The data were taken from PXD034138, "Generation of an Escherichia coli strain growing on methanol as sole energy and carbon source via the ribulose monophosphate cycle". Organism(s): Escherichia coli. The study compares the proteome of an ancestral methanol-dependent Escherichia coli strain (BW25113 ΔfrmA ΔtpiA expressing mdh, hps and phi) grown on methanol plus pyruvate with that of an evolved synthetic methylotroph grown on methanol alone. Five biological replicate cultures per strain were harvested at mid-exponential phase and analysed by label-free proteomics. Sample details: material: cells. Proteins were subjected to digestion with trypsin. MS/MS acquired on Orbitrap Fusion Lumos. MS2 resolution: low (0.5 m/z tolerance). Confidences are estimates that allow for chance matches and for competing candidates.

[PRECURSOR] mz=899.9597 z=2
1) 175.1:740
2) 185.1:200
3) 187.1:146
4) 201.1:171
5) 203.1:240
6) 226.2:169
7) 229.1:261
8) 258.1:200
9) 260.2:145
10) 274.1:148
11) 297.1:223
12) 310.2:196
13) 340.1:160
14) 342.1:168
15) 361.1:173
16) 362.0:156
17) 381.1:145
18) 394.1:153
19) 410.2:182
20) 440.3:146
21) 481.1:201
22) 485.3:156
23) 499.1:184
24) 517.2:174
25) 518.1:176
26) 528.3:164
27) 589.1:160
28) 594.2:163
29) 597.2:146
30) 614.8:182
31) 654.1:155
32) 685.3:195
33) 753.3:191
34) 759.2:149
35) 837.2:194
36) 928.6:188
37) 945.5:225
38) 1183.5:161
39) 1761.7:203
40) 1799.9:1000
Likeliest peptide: AMAGSVVHTGEIGAGNVTK (confidence 99%)
Mods: none
Molecular formula: C75H127N23O26S
Calculated monoisotopic mass: 1797.9043 Da
Precursor error: +0.3 ppm
Share of listed intensity explained: 27%
Bond coverage: 6 of 18
Protein: 2-hydroxy-3-oxopropionate reductase (garR, P0ABQ2)
Location: 152-170
Protein's organism: Escherichia coli
Precursor neutral mass: 1797.905 Da
Order taken from the database: A1-M2, G4-V6, G10-K19
Labelled peaks:
  175.1 a2
  185.1 b2-H2O
  203.1 b2
  274.1 b3
  499.1 b6-H2O
  517.2 b6
  753.3 b8
  945.5 y10
  1183.5 y12